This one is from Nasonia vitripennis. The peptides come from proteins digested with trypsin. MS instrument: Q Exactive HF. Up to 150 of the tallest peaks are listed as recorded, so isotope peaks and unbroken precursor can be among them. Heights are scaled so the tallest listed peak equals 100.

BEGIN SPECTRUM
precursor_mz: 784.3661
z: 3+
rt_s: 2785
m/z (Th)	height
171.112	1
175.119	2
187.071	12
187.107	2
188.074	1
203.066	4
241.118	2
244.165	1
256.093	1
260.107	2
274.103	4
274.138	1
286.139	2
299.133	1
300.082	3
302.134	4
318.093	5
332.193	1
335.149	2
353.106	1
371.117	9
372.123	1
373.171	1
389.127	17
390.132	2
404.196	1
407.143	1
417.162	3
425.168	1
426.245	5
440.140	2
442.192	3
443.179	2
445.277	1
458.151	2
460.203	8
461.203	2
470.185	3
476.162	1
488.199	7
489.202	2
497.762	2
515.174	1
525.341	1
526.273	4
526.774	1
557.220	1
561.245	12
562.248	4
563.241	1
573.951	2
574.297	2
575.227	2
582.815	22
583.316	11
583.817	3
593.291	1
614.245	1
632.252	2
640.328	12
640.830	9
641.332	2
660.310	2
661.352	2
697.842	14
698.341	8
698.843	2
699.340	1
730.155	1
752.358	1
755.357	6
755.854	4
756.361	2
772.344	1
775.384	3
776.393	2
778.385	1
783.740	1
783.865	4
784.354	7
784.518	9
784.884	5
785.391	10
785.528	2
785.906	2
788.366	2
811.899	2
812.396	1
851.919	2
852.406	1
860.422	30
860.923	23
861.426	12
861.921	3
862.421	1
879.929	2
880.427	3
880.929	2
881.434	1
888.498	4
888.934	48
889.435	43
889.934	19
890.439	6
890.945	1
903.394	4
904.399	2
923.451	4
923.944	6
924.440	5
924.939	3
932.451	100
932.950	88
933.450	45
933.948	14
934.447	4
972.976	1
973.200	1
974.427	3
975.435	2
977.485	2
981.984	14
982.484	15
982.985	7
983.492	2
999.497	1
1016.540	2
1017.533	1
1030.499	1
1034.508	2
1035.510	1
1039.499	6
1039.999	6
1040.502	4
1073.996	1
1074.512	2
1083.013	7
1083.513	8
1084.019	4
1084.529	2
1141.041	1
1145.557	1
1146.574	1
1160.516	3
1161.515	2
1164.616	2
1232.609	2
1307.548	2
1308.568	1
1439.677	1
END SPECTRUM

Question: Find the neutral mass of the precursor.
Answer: Neutral mass = 3 × (m/z − 1.00728) = 2350.076 Da.

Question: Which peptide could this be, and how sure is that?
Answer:
#1 ADSDVSGPLDDDLGPGGNSRPGPR	0.99

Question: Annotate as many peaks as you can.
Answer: 171.112 = internal LG; 175.119 = y1; 187.071 = b2; 187.107 = internal VS; 188.074 = b2 isotope; 203.066 = internal DS; 256.093 = b3-H2O; 274.103 = b3; 286.139 = internal DLG; 300.082 = internal DSD-H2O; 302.134 = internal SDV; 318.093 = internal DSD; 371.117 = b4-H2O; 372.123 = b4-H2O isotope; 389.127 = b4; 390.132 = b4 isotope; 417.162 = internal DSDV; 426.245 = y4; 460.203 = a5; 461.203 = a5 isotope; 470.185 = b5-H2O; 488.199 = b5; 489.202 = b5 isotope; 497.762 = y10²⁺; 526.273 = y11²⁺; 526.774 = y11²⁺ isotope; 557.220 = b6-H2O; 574.297 = y12-NH3²⁺; 575.227 = b6; 582.815 = y12²⁺; 583.316 = y12²⁺ isotope; 583.817 = y12²⁺ 2nd isotope; 614.245 = b7-H2O; 632.252 = b7; 640.328 = y13²⁺; 640.830 = y13²⁺ isotope; 641.332 = y13²⁺ 2nd isotope; 697.842 = y14²⁺; 698.341 = y14²⁺ isotope; 698.843 = y14²⁺ 2nd isotope; 699.340 = y14²⁺ 3rd isotope; 755.357 = y15²⁺; 755.854 = y15²⁺ isotope; 756.361 = y15²⁺ 2nd isotope; 811.899 = y16²⁺; 812.396 = y16²⁺ isotope; 860.422 = y17²⁺; 860.923 = y17²⁺ isotope; 861.426 = y17²⁺ 2nd isotope; 861.921 = y17²⁺ 3rd isotope; 879.929 = y18-H2O²⁺; 880.427 = y18-H2O²⁺ isotope; 880.929 = y18-H2O²⁺ 2nd isotope; 881.434 = y18-H2O²⁺ 3rd isotope; 888.934 = y18²⁺; 889.435 = y18²⁺ isotope; 889.934 = y18²⁺ 2nd isotope; 890.439 = y18²⁺ 3rd isotope; 923.451 = y19-H2O²⁺; 923.944 = y19-NH3²⁺; 924.440 = y19-NH3²⁺ isotope; 924.939 = y19-NH3²⁺ 2nd isotope; 932.451 = y19²⁺; 932.950 = y19²⁺ isotope; 933.450 = y19²⁺ 2nd isotope; 933.948 = y19²⁺ 3rd isotope; 972.976 = y20-H2O²⁺; 977.485 = y10-NH3; 981.984 = y20²⁺; 982.484 = y20²⁺ isotope; 982.985 = y20²⁺ 2nd isotope; 983.492 = y20²⁺ 3rd isotope; 1030.499 = y21-H2O²⁺; 1034.508 = y11-NH3; 1035.510 = y11-NH3 isotope; 1039.499 = y21²⁺; 1039.999 = y21²⁺ isotope; 1040.502 = y21²⁺ 2nd isotope; 1083.013 = y22²⁺; 1083.513 = y22²⁺ isotope; 1084.019 = y22²⁺ 2nd isotope; 1084.529 = y22²⁺ 3rd isotope; 1164.616 = y12
Apparently also in the isolation window: VC[Carbamidomethyl]M[Oxidation]WADQVPEC[Carbamidomethyl]R, 2+, precursor 783.83. Ions: 260.107 = b2; 335.149 = y2; 407.143 = b3; 561.245 = y4; 660.310 = y5; 788.366 = y6; 903.394 = y7; 1160.516 = y9; 1307.548 = y10